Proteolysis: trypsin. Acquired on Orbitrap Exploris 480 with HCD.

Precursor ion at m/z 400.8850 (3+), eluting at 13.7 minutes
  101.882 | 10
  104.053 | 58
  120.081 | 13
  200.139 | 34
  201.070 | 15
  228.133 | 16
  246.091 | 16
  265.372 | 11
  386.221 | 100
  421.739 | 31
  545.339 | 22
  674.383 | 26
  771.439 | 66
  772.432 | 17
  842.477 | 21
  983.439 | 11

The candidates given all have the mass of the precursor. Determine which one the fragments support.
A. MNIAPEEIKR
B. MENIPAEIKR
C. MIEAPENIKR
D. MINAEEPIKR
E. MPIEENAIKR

A - MNIAPEEIKR. b and y ions with a match: 7 for A, 1 for B, 0 for C, 4 for D and 0 for E.

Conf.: confident, 99%
Peak assignments: 386.221 (y6++), 771.439 (y6), 104.053 (imm. M), 200.139 (y3-NH3++), 421.739 (y7++), 674.383 (y5), 545.339 (y4), 842.477 (y7), 246.091 (b2), 228.133 (internal NI)